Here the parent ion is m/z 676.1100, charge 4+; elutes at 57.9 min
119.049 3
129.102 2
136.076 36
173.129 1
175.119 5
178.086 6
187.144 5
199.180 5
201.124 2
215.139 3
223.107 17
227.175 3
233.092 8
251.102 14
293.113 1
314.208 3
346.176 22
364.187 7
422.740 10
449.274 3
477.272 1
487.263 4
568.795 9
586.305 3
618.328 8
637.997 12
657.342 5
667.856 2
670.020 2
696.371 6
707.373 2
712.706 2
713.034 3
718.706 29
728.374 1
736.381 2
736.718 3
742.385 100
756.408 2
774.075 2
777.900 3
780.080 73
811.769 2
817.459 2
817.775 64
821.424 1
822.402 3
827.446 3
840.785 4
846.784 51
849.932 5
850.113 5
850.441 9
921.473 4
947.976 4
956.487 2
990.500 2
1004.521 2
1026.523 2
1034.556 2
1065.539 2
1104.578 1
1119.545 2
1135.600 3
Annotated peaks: y1 = 175.119, y9²⁺ = 422.740, y10²⁺ = 487.263, y11²⁺ = 568.795, y12²⁺ = 618.328, y13²⁺ = 667.856, y14²⁺ = 696.371, y15²⁺ = 777.900, y16²⁺ = 821.424, y17²⁺ = 849.932, y19²⁺ = 956.487, y19³⁺ = 637.997, y21³⁺ = 718.706, y22³⁺ = 742.385, y23³⁺ = 780.080, y24³⁺ = 817.775, y25³⁺ = 846.784, b2 = 251.102, b3 = 364.187, b4 = 477.272, y6-NH3 = 586.305, y7-NH3 = 657.342, y8-NH3 = 756.408, y9-NH3 = 827.446, y11-NH3 = 1119.545, y19-NH3²⁺ = 947.976, y20-NH3²⁺ = 1004.521, b2-H2O = 233.092, b3-H2O = 346.176, a2 = 223.107, a4 = 449.274, internal SL-CO = 173.129, internal LL-CO = 199.180, internal SL = 201.124, internal LL = 227.175, internal YE = 293.113, internal SLL = 314.208, imm(Y) = 136.076, y17²⁺ 13C = 850.441
Assignment: YSLLAEIGRGSYGVVYEAVAGRSGAR
ID confidence: very high, 99%
Modifications: none | Molecular formula: C119H189N35O37 | Share of listed intensity explained: 89% | Cleavages seen: 16 of 25 | Protein match: Serine/threonine-protein kinase 35 (STK35, Q8TDR2) | Residues: 202-227 | Protein's organism: Homo sapiens

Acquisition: Source organism: Homo sapiens. Enzymatic digestion was performed using trypsin. Fragmentation was carried out by HCD.